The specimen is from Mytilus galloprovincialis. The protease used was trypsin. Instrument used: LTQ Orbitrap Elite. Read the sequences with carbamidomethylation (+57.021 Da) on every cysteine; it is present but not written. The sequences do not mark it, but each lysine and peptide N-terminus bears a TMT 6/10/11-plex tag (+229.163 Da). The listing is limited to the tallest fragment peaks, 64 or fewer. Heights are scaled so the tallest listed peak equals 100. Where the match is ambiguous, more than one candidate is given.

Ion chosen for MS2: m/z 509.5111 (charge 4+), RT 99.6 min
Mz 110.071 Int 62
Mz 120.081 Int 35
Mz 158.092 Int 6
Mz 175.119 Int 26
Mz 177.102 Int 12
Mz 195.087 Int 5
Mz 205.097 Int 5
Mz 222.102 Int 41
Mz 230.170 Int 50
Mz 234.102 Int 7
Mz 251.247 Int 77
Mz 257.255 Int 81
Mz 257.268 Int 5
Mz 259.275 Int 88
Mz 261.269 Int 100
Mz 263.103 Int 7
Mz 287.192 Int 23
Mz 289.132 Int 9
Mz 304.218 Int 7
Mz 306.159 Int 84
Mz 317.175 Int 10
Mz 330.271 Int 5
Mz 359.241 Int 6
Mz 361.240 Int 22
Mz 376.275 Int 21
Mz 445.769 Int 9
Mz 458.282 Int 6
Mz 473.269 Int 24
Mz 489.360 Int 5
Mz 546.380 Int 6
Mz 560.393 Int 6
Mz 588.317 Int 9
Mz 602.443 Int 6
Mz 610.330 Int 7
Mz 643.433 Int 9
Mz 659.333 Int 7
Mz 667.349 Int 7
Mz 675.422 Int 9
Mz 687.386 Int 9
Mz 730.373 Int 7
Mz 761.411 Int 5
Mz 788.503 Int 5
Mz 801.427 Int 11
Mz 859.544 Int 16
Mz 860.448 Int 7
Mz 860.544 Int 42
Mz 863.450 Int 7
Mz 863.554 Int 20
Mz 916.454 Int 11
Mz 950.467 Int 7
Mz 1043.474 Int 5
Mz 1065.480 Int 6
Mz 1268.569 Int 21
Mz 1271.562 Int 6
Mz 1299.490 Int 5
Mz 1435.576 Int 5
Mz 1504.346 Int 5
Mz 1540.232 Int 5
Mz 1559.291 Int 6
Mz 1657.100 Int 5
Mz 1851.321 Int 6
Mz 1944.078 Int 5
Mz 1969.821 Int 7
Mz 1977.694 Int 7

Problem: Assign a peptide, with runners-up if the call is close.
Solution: GWHGFDNVDKDMR
ID confidence: 99%

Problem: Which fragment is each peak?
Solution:
* 110.071 = H immonium
* 120.081 = F immonium
* 158.092 = y1-NH3
* 175.119 = y1
* 230.170 = intact tag
* 287.192 = b1
* 289.132 = y2-NH3
* 306.159 = y2
* 473.269 = b2
* 588.317 = int DKD
* 610.330 = b3
* 667.349 = b4
* 687.386 = int VDKD
* 761.411 = y4-NH3